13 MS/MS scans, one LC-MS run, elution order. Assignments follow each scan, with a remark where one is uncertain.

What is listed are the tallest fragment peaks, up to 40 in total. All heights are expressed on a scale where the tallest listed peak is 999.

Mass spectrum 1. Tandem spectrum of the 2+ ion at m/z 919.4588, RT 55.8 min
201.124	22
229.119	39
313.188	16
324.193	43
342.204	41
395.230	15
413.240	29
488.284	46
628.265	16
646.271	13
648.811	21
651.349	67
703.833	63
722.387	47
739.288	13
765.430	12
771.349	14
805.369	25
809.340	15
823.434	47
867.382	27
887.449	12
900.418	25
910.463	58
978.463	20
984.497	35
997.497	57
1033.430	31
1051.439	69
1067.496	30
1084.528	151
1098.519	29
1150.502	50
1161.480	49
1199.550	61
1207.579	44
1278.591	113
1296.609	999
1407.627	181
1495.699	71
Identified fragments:
488.284,y5
651.349,y6
722.387,y7
823.434,y8
910.463,y9
997.497,y10
1084.528,y11
1199.550,y12
1296.609,y13
648.811,y13^2
1495.699,y15
229.119,b2
342.204,b3
413.240,b4
1067.496,y11-17
1278.591,y13-18
1407.627,y14-17
703.833,y14-18^2
324.193,b3-18
395.230,b4-18
201.124,a2
313.188,internal LAQ
Peptide matches:
  EVLAQPDSSSTAYGNAVK isolated at M+1 (0.99)
Molecular formula: C78H125N21O30
Matched intensity: 82%
Bond coverage: 12 of 17

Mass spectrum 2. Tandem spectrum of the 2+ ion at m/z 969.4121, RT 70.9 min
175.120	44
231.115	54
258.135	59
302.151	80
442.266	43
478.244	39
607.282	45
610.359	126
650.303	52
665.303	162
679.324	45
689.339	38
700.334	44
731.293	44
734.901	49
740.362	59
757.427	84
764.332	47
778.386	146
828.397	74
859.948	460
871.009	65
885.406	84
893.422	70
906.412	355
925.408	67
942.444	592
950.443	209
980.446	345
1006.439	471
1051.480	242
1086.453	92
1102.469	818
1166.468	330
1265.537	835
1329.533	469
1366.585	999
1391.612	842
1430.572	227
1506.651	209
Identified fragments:
175.120,y1
650.303,y5
764.332,y6
1006.439,y9
1166.468,y10
1329.533,y11
1430.572,y12
607.282,b5
700.334,y6-64
828.397,y7-64
942.444,y9-64
1102.469,y10-64
1265.537,y11-64
1366.585,y12-64
231.115,b2-18
302.151,b3-18
Peptide matches:
  FTAWTYC[Carbamidomethyl]GGQNAM[Oxidation]QER isolated at M+2 (0.90)
Molecular formula: C82H118N24O27S2
Matched intensity: 57%
Bond coverage: 7 of 15

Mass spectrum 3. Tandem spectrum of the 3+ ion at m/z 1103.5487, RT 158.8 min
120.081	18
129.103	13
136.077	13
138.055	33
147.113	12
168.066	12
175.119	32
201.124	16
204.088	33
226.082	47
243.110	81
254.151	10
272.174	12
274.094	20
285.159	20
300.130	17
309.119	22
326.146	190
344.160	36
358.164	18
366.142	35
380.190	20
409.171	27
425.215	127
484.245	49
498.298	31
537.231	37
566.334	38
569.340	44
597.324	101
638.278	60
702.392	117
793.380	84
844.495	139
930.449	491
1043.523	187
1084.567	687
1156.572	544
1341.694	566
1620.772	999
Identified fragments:
147.113,y1
498.298,y4
569.340,y5
930.449,y8
1043.523,y9
1341.694,y12
243.110,b2
344.160,b3
129.103,y1-18
226.082,b2-17
326.146,b3-18
425.215,b4-18
484.245,internal PDVTA
597.324,internal PDVTAI
Peptide matches:
  NQTVQNPDVTAIVSEQQN[Deamidated]GLQISC[Carbamidomethyl]NATHLK (0.50)
  NQTVQN[Deamidated]PDVTAIVSEQQNGLQISC[Carbamidomethyl]NATHLK (0.15)
  NQTVQNPDVTAIVSEQQNGLQISC[Carbamidomethyl]NATHLK isolated at M+1 (0.15)
  NQTVQ[Deamidated]NPDVTAIVSEQQNGLQISC[Carbamidomethyl]NATHLK (0.05)
  other (0.15)
The 1 Da shift has two readings: isotope or deamidation.

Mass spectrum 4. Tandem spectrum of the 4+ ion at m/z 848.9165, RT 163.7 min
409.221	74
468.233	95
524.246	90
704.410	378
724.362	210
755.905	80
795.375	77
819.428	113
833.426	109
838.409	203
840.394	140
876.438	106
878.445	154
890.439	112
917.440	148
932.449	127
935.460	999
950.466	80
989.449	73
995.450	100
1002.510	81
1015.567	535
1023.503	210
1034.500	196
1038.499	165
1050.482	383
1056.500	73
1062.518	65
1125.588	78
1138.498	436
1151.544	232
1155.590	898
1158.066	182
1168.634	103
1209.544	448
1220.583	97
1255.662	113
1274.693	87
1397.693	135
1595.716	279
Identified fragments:
409.221,y3
524.246,y4
724.362,y6
838.409,y7
935.460,y8
468.233,y8^2
1050.482,y9
1151.544,y10
1595.716,y14
1158.066,y21^2
917.440,y8-18
1255.662,b12-18
1220.583,b23-17^2
Peptide matches:
  DGNTGTLYVRPVSTVHVSGNWTDPNSLDAYR isolated at M+1 (0.85)
  other (0.15)
Molecular formula: C147H223N43O50
Matched intensity: 38%
Bond coverage: 9 of 30

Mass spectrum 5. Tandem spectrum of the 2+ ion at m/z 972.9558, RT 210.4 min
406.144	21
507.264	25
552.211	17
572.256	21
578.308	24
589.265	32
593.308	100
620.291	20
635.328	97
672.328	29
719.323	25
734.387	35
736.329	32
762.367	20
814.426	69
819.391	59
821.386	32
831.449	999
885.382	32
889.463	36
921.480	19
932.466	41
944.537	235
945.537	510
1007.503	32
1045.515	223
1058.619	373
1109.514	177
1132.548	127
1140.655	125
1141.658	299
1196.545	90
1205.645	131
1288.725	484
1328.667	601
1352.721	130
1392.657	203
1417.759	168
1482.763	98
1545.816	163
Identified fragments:
1109.514,y8
1196.545,y9
1392.657,y11
932.466,b9
719.323,y5-17
1045.515,y8-64
1132.548,y9-64
1328.667,y11-64
Peptide matches:
  MLGSYPVSPEFEM[Oxidation]VWR isolated at M+1 (0.55)
  other (0.45)

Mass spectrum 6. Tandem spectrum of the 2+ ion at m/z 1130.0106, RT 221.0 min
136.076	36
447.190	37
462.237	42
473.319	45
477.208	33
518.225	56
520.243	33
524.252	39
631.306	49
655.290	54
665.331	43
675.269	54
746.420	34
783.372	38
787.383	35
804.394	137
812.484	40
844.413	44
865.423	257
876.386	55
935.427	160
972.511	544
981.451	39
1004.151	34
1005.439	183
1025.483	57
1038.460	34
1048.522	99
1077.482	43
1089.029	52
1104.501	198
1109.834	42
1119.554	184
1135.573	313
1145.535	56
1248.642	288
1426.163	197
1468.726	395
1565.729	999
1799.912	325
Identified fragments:
462.237,y3
804.394,y6
935.427,y7
1048.522,y8
1119.554,y9
1565.729,y13
783.372,y13^2
981.451,y18-18^2
675.269,b7-18
447.190,internal PGYE
518.225,internal PGYEA
631.306,internal PGYEAL
136.076,imm(Y)
Peptide matches:
  YDTANGAPGYEALMNEVWEK isolated at M+1 (0.85)
  other (0.15)
Molecular formula: C100H144N24O34S
Matched intensity: 36%
Bond coverage: 6 of 19

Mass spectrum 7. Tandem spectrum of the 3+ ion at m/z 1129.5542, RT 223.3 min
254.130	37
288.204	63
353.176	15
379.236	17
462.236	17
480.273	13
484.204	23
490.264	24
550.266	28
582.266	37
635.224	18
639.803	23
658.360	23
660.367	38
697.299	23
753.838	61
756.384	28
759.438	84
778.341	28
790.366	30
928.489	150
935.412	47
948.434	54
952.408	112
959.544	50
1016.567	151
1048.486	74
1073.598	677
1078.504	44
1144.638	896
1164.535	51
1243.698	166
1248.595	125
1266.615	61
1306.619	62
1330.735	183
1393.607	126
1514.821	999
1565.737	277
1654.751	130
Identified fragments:
288.204,y2
490.264,y4
660.367,y6
759.438,y7
959.544,y9
480.273,y9^2
1016.567,y10
1073.598,y11
1144.638,y12
1243.698,y13
1330.735,y14
1514.821,y16
952.408,b9
1393.607,b13
697.299,b13^2
753.838,b14^2
935.412,b17^2
462.236,internal NLFS
Peptide matches:
  DDPTPTHTSPETNLFSEPSSVAGGSLVAVSDLR isolated at M+3 (0.90)
Molecular formula: C144H227N39O55
Matched intensity: 74%
Bond coverage: 14 of 32

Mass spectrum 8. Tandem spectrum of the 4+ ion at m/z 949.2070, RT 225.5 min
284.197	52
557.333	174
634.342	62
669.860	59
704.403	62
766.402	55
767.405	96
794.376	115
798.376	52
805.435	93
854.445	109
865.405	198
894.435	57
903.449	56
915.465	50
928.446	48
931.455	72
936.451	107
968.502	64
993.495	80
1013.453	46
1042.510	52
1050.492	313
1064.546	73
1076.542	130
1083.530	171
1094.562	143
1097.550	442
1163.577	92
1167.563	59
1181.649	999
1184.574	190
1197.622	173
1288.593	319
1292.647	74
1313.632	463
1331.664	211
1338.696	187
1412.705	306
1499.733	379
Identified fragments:
634.342,y6
794.376,y7
865.405,y8
936.451,y9
1050.492,y10
1163.577,y11
766.402,b7
1338.696,b12
669.860,b12^2
1097.550,b20-18^2
767.405,b7 iso1
Peptide matches:
  KIDPPSQLNTLMMSSQAQLQC[Carbamidomethyl]EEINAAC[Carbamidomethyl]SETLGK isolated at M+1 (0.85)
  other (0.15)
Molecular formula: C156H262N44O57S4
Matched intensity: 27%
Bond coverage: 8 of 33

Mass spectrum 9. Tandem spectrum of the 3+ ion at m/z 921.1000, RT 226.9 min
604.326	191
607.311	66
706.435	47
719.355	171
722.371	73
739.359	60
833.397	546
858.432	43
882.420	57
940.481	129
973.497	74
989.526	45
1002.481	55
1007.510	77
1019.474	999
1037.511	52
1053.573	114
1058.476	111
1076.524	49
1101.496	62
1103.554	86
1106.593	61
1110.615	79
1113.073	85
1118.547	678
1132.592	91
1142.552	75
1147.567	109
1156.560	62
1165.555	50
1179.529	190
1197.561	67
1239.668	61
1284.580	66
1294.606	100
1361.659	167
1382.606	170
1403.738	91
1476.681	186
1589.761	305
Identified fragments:
604.326,y5
719.355,y6
833.397,y7
1019.474,y8
1118.547,y9
1361.659,y12
1476.681,y13
1589.761,y14
1007.510,y18^2
882.420,y24^3
1284.580,b12
1101.496,y9-17
1103.554,y20-18^2
1147.567,y21-17^2
Peptide matches:
  DSSC[Carbamidomethyl]SPISSHILDSGVVWNDANLMR isolated at M+1 (0.90)
Molecular formula: C115H182N34O41S2
Matched intensity: 64%
Bond coverage: 10 of 24

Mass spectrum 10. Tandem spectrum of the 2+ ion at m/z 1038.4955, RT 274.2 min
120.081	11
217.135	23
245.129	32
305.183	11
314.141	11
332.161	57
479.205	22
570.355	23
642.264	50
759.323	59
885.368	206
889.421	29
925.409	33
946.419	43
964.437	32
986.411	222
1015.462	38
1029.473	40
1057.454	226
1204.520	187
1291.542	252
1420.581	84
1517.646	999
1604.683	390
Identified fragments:
479.205,y4
642.264,y5
885.368,y7
986.411,y8
1057.454,y9
1204.520,y10
1291.542,y11
1420.581,y12
1517.646,y13
759.323,y13^2
1604.683,y14
1029.473,precursor-17^2
217.135,internal PF-28
245.129,internal PF
332.161,internal PFS
120.081,imm(F)
Peptide matches:
  LLPFSPESFATGWYSC[Carbamidomethyl]GR isolated at M+1 (0.99)
Molecular formula: C96H135N23O27S
Matched intensity: 93%
Bond coverage: 10 of 17

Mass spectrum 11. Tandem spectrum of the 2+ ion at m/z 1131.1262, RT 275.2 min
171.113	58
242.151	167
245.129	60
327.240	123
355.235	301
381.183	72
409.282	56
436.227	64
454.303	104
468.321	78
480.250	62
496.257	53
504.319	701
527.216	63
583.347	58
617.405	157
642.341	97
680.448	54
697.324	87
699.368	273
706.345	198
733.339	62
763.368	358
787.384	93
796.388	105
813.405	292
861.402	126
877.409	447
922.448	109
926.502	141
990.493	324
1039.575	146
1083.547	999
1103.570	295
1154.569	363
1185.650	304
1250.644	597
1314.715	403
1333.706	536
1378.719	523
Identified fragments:
504.319,y4
617.405,y5
1378.719,y11
171.113,b2
242.151,b3
355.235,b4
454.303,b5
1314.715,y11-64
327.240,a4
Peptide matches:
  VAALVLDSIETQM[Oxidation]QQLPFLK isolated at M+1 (0.85)
  other (0.15)
Molecular formula: C102H170N24O31S
Matched intensity: 28%
Bond coverage: 7 of 19

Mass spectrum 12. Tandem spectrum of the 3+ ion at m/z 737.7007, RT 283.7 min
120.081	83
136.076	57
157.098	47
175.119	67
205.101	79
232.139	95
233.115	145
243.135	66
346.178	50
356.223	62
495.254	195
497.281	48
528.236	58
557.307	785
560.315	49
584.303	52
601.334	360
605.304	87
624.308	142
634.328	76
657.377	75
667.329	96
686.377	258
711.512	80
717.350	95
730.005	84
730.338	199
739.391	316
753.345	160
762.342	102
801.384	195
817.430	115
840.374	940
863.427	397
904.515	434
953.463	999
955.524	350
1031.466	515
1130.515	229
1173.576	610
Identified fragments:
495.254,y5
624.308,y6
753.345,y7
840.374,y8
953.463,y9
1031.466,b10
356.223,internal LEL
120.081,imm(F)
Peptide matches:
  TGDAEVSELELLLSEEGFSGK isolated at M+1 (0.90)
Molecular formula: C95H152N22O38
Matched intensity: 35%
Bond coverage: 6 of 20

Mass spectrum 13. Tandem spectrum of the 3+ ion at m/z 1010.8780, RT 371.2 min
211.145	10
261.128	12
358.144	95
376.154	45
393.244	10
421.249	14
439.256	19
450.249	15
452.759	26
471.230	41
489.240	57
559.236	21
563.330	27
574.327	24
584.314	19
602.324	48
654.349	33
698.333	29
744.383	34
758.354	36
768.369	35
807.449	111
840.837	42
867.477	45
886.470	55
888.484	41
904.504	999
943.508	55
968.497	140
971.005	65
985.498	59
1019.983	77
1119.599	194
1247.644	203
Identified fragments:
450.249,y3
563.330,y4
807.449,y6
904.504,y7
452.759,y7^2
1119.599,y9
1247.644,y10
376.154,b3
489.240,b4
602.324,b5
358.144,b3-18
471.230,b4-18
584.314,b5-18
574.327,a5
211.145,internal LP
261.128,internal M[Oxidation]L
439.256,internal PLID
Peptide matches:
  EVM[Oxidation]LLPLIDGSALN[Deamidated]SLVQSQPPFLFQR isolated at M+1 (0.50)
  EVM[Oxidation]LLPLIDGSALNSLVQSQPPFLFQR isolated at M+2 (0.40)
The 1 Da shift has two readings: isotope or deamidation.

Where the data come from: The study covers Homo sapiens and Toxoplasma gondii RH. Infected human fibroblasts were lysed in cell lysis buffer. Proteins were stacked on a NuPAGE gel and digested in-gel with trypsin. NanoLC-MS/MS used a 200 cm µPAC column, a 360-min gradient and a Q Exactive HF. Sample conditions: strain: RH AP2XII-1 mAID / AP2XI-2 mAID; material: infected human foreskin fibroblast cells; genotype: AP2XII-1 and AP2XI-2 conditional double knockdown (auxin-inducible degron); treatment: indole-3-acetic acid (AP2 depletion); time: 48 h; medium: DMEM with 10% fetal bovine serum. Digested with trypsin. Note that the instrument was Q Exactive HF.